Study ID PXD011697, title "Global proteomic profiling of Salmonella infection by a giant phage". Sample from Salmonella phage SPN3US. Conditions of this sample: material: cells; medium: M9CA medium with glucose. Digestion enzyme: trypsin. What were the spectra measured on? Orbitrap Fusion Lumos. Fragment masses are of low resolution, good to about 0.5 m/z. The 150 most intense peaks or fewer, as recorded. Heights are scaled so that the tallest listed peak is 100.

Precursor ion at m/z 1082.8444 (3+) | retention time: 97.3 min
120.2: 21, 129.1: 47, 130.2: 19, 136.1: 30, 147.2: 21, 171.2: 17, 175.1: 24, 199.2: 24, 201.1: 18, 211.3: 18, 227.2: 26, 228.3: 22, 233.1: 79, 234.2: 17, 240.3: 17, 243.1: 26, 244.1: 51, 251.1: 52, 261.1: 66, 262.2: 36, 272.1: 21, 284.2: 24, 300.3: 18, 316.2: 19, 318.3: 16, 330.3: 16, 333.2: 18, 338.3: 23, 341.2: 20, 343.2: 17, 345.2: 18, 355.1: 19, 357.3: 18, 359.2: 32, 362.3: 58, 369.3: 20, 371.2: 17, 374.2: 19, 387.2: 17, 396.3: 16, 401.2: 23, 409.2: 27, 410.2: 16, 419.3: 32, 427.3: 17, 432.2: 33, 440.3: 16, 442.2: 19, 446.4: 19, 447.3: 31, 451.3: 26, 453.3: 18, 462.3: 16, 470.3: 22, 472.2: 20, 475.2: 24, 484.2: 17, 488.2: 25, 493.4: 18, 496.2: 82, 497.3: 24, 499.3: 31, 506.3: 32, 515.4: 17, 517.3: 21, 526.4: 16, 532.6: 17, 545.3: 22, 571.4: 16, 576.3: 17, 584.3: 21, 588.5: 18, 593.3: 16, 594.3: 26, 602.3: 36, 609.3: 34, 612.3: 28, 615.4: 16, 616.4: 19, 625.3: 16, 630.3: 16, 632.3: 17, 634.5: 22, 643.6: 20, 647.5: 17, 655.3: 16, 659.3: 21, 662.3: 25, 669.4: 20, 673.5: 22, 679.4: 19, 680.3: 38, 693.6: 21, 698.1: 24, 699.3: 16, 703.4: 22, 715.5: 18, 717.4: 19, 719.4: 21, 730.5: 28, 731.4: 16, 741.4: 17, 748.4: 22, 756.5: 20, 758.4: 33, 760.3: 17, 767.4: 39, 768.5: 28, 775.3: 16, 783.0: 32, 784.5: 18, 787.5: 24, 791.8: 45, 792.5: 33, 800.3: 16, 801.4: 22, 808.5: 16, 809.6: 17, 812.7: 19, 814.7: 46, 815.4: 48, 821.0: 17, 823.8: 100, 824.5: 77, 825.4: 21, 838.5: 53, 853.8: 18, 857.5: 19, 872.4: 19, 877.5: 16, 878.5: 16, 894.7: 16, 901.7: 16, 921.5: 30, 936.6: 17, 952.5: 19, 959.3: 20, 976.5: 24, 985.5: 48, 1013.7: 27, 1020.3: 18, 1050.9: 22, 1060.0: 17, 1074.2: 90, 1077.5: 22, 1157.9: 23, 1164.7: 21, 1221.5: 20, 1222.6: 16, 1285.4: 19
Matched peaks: {"147.2": "y1 +K", "262.2": "y2 +D", "409.2": "y3 +M[+15.9949]", "496.2": "y4 +S", "609.3": "y5 +L", "680.3": "y6 +A", "767.4": "y7 +S", "838.5": "y8 +A", "244.1": "b3 +GGE", "359.2": "b4 +D", "517.3": "b6 +GT", "630.3": "b7 +L", "758.4": "b8 +Q", "815.4": "b9 +G", "857.5": "b17++", "129.1": "y1-H2O", "952.5": "y9-NH3", "612.3": "b7-H2O", "136.1": "imm Y", "497.3": "y4 13C"}
Peptide matches:
1. GGEDGTLQGM[+31.9898]LELLGLPYTGSGVMASALSM[+15.9949]DK | 0.20
2. GGEDGTLQGMLELLGLPYTGSGVM[+31.9898]ASALSM[+15.9949]DK | 0.15
Positional isomers that this scan does not fully resolve.